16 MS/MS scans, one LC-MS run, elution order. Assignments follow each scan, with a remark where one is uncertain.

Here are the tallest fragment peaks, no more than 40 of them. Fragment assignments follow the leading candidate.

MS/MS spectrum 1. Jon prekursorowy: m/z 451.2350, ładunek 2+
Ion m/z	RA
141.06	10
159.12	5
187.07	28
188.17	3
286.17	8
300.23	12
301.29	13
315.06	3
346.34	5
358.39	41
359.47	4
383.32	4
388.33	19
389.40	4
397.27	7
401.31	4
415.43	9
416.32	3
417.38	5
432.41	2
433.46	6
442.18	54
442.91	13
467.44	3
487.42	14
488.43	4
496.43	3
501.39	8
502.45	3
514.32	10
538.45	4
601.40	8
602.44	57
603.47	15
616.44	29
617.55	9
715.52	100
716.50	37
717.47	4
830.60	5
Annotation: nothing assigned
Best hit: not identified
Precursor neutral mass: 900.455 Da

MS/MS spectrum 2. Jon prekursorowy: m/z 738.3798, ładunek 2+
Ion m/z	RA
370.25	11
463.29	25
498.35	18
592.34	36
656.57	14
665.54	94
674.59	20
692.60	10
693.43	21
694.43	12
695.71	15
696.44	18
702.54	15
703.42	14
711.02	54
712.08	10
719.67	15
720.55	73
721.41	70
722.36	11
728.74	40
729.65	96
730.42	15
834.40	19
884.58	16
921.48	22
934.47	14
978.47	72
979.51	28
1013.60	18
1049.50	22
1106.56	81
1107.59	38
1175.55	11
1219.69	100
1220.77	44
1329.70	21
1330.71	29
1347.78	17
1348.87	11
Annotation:
370.25 → b3+
463.29 → y4+
498.35 → b5+
592.34 → y5+
665.54 → b13++ or y13-H2O++
674.59 → y13++
721.41 → y6+
722.36 → y6+ M+1
729.65 → p-H2O++
834.40 → y7+
884.58 → b9+
921.48 → y8+
978.47 → y9+
979.51 → y9+ M+1
1013.60 → b10+
1049.50 → y10+
1106.56 → y11+
1107.59 → y11+ M+1
1219.69 → y12+
1220.77 → y12+ M+1
1329.70 → b13+
1330.71 → y13-NH3+
1347.78 → y13+
1348.87 → y13+ M+1
Best hit: KQLGAGSIEEC(pam)AAK (0.70)
Precursor neutral mass: 1474.745 Da

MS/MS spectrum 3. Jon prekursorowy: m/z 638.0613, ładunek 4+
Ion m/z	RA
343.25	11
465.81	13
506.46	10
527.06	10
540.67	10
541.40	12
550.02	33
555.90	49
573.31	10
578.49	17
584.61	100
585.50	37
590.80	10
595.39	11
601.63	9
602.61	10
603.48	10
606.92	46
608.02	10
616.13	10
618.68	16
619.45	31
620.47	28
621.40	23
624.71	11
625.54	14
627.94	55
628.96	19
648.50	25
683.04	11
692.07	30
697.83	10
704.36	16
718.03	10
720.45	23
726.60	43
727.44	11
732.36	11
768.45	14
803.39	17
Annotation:
343.25 → y3-NH3+
550.02 → b12++
578.49 → b13++
584.61 → y12++
627.94 → b14++
648.50 → y13++
692.07 → b15++
697.83 → y14++
720.45 → b16++
726.60 → y15++
Best hit: GDTGAKGEP(ox)GP(ox)VGVQGPP(ox)GPAGEEGKR (0.35)
Precursor neutral mass: 2548.216 Da

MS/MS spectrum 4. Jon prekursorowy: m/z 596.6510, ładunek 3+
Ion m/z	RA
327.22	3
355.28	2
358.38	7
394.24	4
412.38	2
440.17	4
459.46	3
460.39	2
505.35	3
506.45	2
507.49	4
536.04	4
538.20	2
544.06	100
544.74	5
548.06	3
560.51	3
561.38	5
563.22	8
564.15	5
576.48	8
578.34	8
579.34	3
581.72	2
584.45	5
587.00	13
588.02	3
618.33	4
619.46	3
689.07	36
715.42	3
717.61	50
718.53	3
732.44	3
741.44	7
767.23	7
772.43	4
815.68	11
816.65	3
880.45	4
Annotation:
355.28 → b4+
394.24 → b5-H2O+
544.06 → y17+++
576.48 → y12++
689.07 → y14++
717.61 → y15++
741.44 → y7+
815.68 → y17++
Best hit: TGPVGPQGPAGKP(ox)GPEGLR (0.25); alternatively TGPVGPQGPAGKPGP(ox)EGLR (0.10)
Precursor neutral mass: 1786.931 Da

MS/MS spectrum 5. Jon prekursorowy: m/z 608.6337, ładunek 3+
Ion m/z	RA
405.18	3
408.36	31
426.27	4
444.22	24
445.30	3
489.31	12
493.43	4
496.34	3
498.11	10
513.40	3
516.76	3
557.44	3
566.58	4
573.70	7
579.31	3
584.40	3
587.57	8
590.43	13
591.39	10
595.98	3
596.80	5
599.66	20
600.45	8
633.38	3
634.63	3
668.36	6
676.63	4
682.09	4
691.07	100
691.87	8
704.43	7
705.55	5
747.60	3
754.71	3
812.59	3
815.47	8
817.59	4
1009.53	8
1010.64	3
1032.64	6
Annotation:
408.36 → y9++
426.27 → b5-H2O+
444.22 → b5+
445.30 → b5+ M+1
489.31 → y5+
493.43 → y11++
590.43 → b13++
634.63 → y14++
668.36 → b15++
691.07 → y15++
747.60 → y16++
815.47 → y9+
1009.53 → b11+
1010.64 → b11+ M+1
Best hit: GDTGLP(ox)GPQGIP(ox)GGVGSP(ox)GR (0.40)
Precursor neutral mass: 1822.879 Da

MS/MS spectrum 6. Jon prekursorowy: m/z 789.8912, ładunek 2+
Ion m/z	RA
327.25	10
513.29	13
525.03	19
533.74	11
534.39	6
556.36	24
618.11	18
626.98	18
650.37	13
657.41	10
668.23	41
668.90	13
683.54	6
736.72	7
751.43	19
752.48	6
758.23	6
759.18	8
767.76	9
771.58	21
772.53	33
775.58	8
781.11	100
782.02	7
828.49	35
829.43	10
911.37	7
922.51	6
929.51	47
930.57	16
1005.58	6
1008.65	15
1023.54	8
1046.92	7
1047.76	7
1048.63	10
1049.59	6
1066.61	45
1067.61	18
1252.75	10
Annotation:
327.25 → b3+
513.29 → b4+
525.03 → y10-H2O++
533.74 → y10++
556.36 → y5+
618.11 → y11-H2O++
626.98 → y11++
650.37 → b5+
657.41 → y6+
683.54 → y12++
751.43 → b6+
752.48 → b6+ M+1
771.58 → y7+
781.11 → p-H2O++
828.49 → y8+
829.43 → y8+ M+1
922.51 → b8+
929.51 → y9+
930.57 → y9+ M+1
1005.58 → b9-H2O+
1023.54 → b9+
1048.63 → y10-H2O+
1066.61 → y10+
1067.61 → y10+ M+1
1252.75 → y11+
Best hit: (fo)-NALWHTGNTPGQVR (0.85)
Mods: formylation on the N-terminus
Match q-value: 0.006
Precursor neutral mass: 1577.768 Da

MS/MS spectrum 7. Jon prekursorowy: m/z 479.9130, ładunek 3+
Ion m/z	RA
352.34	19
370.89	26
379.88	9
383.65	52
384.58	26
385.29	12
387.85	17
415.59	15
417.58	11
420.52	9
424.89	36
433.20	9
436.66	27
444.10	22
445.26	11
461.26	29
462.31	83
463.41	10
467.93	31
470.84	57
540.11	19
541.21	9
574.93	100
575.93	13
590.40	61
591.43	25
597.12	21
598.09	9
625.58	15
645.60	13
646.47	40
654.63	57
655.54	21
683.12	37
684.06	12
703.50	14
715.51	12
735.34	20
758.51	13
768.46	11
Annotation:
387.85 → y7++
424.89 → b9++
590.40 → y5+
591.43 → y5+ M+1
597.12 → b12++
625.58 → y12++
646.47 → b13++
703.50 → y6+
735.34 → b8+
Best hit: STSESTAALGC(pam)LVK (0.30)
Precursor neutral mass: 1436.717 Da

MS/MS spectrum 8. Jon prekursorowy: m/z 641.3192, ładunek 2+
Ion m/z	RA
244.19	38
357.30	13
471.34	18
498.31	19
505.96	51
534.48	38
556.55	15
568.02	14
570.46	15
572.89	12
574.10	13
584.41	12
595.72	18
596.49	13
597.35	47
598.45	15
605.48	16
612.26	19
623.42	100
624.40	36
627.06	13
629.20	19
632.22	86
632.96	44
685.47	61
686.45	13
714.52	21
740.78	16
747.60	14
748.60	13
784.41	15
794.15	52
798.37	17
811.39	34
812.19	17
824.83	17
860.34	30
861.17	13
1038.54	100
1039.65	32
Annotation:
244.19 → y2+ or a3+
357.30 → y3+
471.34 → y4+
498.31 → b5+
505.96 → y9++
534.48 → y10++
570.46 → y5+
597.35 → b6+
598.45 → b6+ M+1
632.22 → p-H2O++
685.47 → y6+
686.45 → y6+ M+1
784.41 → y7+
811.39 → b8+
812.19 → b8+ M+1
1038.54 → b10+
1039.65 → b10+ M+1
Best hit: (fo)-GEGPEVDVNLPK (0.85)
Mods: formylation on the N-terminus
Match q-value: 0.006
Precursor neutral mass: 1280.624 Da

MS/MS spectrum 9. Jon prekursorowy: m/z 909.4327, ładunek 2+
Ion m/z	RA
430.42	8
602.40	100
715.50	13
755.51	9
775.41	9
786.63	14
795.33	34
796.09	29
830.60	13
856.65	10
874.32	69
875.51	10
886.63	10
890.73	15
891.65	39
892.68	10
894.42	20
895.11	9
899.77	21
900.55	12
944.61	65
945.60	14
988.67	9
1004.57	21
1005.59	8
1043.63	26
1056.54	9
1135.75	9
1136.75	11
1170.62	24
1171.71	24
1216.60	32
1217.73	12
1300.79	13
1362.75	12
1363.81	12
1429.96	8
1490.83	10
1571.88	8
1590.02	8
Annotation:
430.42 → y4-H2O+
602.40 → y6+
715.50 → y7+
775.41 → b6+
786.63 → y14-H2O++
795.33 → y14++
830.60 → y8+
874.32 → b7+
875.51 → b7+ M+1
944.61 → y9+
945.60 → y9+ M+1
1043.63 → y10+
1171.71 → y11+
1216.60 → b10+
1217.73 → b10+ M+1
1300.79 → y12+
1429.96 → y13+
1571.88 → y14-H2O+
Best hit: DIC(cam)EEQVNS(fo)LPGSITK (0.90)
Mods: carbamidomethylation on C3 and formylation on S9
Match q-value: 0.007
Precursor neutral mass: 1816.851 Da

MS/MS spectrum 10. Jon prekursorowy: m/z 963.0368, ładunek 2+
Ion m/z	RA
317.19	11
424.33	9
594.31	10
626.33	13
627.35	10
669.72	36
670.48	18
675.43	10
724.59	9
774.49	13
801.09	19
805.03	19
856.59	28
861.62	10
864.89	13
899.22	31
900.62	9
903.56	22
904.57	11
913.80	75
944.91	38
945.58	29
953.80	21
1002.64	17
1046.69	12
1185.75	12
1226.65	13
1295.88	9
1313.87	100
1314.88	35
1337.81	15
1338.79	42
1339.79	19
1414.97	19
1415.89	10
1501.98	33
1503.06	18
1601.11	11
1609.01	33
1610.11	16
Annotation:
317.19 → y3+
424.33 → b4+
594.31 → b6-H2O+
675.43 → y6+
774.49 → y7+
801.09 → y15++
805.03 → b15++
861.62 → b16++
903.56 → y8+
904.57 → y8+ M+1
913.80 → y17++
1002.64 → y9+
1295.88 → y12-H2O+
1313.87 → y12+
1314.88 → y12+ M+1
1337.81 → b13+
1414.97 → y13+
1415.89 → y13+ M+1
1501.98 → y14+
1503.06 → y14+ M+1
1601.11 → y15+
1609.01 → b15+
1610.11 → b15+ M+1
Best hit: VPQVSTPTLVEVSRS(fo)LGK (0.45); alternatively VPQVSTPTLVEVS(fo)RSLGK (0.40)
Precursor neutral mass: 1924.059 Da

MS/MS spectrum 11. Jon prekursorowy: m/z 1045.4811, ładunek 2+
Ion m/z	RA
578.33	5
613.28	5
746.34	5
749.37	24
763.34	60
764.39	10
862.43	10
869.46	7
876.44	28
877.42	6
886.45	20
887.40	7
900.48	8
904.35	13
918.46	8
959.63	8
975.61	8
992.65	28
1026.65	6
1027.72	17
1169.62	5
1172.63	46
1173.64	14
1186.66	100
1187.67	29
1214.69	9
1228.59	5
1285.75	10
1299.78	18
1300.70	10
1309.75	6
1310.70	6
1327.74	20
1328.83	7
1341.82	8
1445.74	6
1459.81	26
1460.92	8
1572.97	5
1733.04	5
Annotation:
578.33 → y4+
613.28 → b6-H2O+
746.34 → y6-NH3+
763.34 → y6+
764.39 → y6+ M+1
876.44 → y7+
877.42 → y7+ M+1
886.45 → b8-H2O+
904.35 → b8+
959.63 → y16++
975.61 → y8+
1169.62 → y10-NH3+
1186.66 → y10+
1187.67 → y10+ M+1
1214.69 → b11+
1299.78 → y11+
1300.70 → y11+ M+1
1309.75 → b12-H2O+
1310.70 → b12-NH3+
1327.74 → b12+
1328.83 → b12+ M+1
1459.81 → y12+
1460.92 → y12+ M+1
1572.97 → y13+
1733.04 → y14+
Best hit: ATGQC(cam)LC(cam)LPNVIGQNC(pam)DR (0.70)
Precursor neutral mass: 2088.948 Da

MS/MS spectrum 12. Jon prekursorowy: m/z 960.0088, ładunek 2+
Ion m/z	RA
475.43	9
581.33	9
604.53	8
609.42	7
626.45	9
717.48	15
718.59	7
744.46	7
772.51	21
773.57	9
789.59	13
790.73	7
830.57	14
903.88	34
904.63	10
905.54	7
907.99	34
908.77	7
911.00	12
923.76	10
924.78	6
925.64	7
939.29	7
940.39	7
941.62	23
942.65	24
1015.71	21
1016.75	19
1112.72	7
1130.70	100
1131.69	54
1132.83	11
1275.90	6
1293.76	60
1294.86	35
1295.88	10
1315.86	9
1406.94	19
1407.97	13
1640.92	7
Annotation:
475.43 → y5+
604.53 → y6+
609.42 → b6-NH3+
626.45 → b6+
717.48 → y7+
718.59 → y7+ M+1
772.51 → b7-NH3+
773.57 → b7-NH3+ M+1
789.59 → b7+
790.73 → b7+ M+1
830.57 → y8+
904.63 → b8+
905.54 → b8+ M+1
941.62 → y9-NH3+
1015.71 → y10+
1112.72 → y11-H2O+
1130.70 → y11+
1131.69 → y11+ M+1
1275.90 → y12-H2O+
1293.76 → y12+
1294.86 → y12+ M+1
1315.86 → b12+
1406.94 → y13+
1407.97 → y13+ M+1
1640.92 → b15-H2O+
Best hit: VGLNELYN(deam)GQILETIGGK (0.85)
Mods: deamidation on N8
Precursor neutral mass: 1918.003 Da

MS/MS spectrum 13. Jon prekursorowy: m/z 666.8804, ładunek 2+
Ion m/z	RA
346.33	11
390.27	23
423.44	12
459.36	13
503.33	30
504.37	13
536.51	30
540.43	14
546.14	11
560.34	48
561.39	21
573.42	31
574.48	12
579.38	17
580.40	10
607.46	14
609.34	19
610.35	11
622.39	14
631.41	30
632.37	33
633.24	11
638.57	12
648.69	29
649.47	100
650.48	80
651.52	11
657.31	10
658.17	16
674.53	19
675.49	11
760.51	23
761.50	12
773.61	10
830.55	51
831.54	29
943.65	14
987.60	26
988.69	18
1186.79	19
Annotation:
346.33 → y3+
390.27 → b3+
459.36 → y4+
503.33 → b4+
504.37 → b4+ M+1
546.14 → y10++
560.34 → b5+
561.39 → b5+ M+1
573.42 → y5+
574.48 → y5+ M+1
658.17 → p-H2O++
674.53 → y6+
760.51 → b7+
761.50 → b7+ M+1
773.61 → y7+
830.55 → y8+
831.54 → y8+ M+1
943.65 → y9+
987.60 → b9+
988.69 → b9+ M+1
1186.79 → b11+ or y11-NH3+
Best hit: (fo)-TLFLGVTNLQAK (0.90)
Mods: formylation on the N-terminus
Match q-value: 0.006
Precursor neutral mass: 1331.746 Da

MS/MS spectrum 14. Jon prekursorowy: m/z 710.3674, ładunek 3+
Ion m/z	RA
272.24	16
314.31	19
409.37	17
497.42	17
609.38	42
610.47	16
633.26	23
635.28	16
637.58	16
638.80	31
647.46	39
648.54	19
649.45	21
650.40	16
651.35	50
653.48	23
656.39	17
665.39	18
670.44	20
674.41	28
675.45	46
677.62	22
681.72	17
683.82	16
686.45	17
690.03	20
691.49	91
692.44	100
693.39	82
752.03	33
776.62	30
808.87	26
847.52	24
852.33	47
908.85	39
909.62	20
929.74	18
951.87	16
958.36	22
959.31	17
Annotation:
272.24 → y2+
314.31 → b3+
409.37 → b4-H2O+
647.46 → y5+
648.54 → y5+ M+1
677.62 → b13++
752.03 → y13++
776.62 → y6+ or b15-H2O++
808.87 → y14++
847.52 → y7+
852.33 → y15++
908.85 → y16++
929.74 → b17++
958.36 → y17++
Best hit: DVVLSIVNDLTIAESNC(pam)PR (0.70)
Precursor neutral mass: 2128.080 Da

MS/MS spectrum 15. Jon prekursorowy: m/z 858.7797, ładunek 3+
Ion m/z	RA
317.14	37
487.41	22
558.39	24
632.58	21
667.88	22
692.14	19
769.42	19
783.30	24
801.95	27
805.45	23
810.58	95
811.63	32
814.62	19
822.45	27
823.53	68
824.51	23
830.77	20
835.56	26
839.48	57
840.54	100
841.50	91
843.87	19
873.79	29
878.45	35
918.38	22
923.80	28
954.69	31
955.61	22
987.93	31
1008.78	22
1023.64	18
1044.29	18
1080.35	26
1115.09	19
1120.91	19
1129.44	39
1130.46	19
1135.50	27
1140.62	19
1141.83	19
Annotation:
317.14 → y3+
487.41 → y5+
558.39 → y6+
632.58 → y12++
667.88 → y13++
805.45 → b17++
810.58 → y16++
823.53 → b9-H2O+
835.56 → y8+
923.80 → y18++
954.69 → b10+
955.61 → b10+ M+1
987.93 → y19++
1008.78 → b20++
1044.29 → b21++
1115.09 → y22++
1129.44 → b23++
1135.50 → y11+
1140.62 → b12+
Best hit: AVSSAIAQLLGEVAQGNENYAGIAAR at M+1 (0.75); alternatively AVSSAIAQLLGEVAQ(deam)GNENYAGIAAR (0.05)
Precursor neutral mass: 2573.317 Da (M+1 peak)

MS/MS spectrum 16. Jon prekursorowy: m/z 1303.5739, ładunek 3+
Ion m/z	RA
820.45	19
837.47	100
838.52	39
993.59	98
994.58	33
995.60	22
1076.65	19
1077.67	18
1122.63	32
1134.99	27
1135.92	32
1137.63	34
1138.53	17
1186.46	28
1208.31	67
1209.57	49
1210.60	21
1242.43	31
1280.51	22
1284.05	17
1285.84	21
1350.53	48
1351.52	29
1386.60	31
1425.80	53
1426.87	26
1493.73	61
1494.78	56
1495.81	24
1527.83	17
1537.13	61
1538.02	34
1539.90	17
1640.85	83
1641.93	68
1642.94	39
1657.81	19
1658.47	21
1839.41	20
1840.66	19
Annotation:
820.45 → y7-NH3+
837.47 → y7+
838.52 → y7+ M+1
993.59 → y9+
994.58 → y9+ M+1
1076.65 → b18++
1122.63 → y10+
1134.99 → y21++
1137.63 → b9+
1138.53 → b9+ M+1
1208.31 → y22++
1209.57 → y11+
1210.60 → y11+ M+1
1242.43 → b21++
1280.51 → b10-NH3+
1350.53 → b23++
1386.60 → y25++
1425.80 → y13+
1426.87 → y13+ M+1
1493.73 → b12+
1494.78 → b12+ M+1
1640.85 → b13+
1641.93 → b13+ M+1
Best hit: C(cam)PC(cam)C(cam)YGPLEC(cam)PVFPTELAFALDTSEGVNQDTFGR at M+1 (0.35)
Precursor neutral mass: 3907.700 Da (M+1 peak)

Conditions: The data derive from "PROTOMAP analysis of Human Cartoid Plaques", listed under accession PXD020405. The material is from Homo sapiens. Recorded for this sample: material: carotid atherosclerotic plaque tissue; clinical group: carotid atherosclerosis; method: SDS-PAGE in-gel tryptic digest, label-free LC-MS/MS; fraction: gel band 1. Protein digestion was performed with trypsin. For these spectra the fragmentation method was CID. MS2 resolution: low (0.5 m/z tolerance).